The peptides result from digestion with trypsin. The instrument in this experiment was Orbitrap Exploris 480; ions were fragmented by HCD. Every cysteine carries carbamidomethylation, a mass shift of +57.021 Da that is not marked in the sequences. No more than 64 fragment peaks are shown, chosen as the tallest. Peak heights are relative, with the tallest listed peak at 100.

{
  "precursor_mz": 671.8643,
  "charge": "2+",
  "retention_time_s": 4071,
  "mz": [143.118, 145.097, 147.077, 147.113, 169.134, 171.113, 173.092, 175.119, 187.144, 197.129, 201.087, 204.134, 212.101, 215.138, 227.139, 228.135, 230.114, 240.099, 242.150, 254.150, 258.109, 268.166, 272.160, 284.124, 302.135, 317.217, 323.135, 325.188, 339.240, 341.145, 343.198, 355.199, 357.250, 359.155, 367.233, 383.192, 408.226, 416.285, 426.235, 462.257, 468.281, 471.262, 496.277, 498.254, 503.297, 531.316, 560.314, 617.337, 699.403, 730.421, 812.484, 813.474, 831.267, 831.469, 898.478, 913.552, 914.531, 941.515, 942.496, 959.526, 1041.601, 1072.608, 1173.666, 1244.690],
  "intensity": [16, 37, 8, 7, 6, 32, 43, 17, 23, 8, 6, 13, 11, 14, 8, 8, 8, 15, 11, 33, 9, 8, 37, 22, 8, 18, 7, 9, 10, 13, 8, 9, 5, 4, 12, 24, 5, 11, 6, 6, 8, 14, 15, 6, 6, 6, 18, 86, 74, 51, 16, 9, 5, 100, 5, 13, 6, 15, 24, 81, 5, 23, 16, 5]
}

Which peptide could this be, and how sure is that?
TAEQTLPADVLGK
Confidence: 99%

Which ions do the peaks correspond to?
y1+ at 147.113, y2+ at 204.134, y3+ at 317.217, y4+ at 416.285, y5+ at 531.316, y7+ at 699.403, y8+ at 812.484, y9+ at 913.552, y10+ at 1041.601, b2+ at 173.092, b3+ at 302.135, b3-H2O+ at 284.124, a2+ at 145.097, internal QTL-H2O at 325.188, internal EQT-H2O at 341.145, internal QTL at 343.198, internal EQT at 359.155, internal PADV at 383.192, internal PADVL at 496.277
Probably mixed in: VATLQTLGGSGALR (2+, m/z 672.38): b2+ at 171.113, y1+ at 175.119, b3+ at 272.160, y5+ at 503.297, y6+ at 560.314, y7+ at 617.337, y8+ at 730.421, y9+ at 831.469, y10+ at 959.526, y11+ at 1072.608, y12+ at 1173.666, y13+ at 1244.690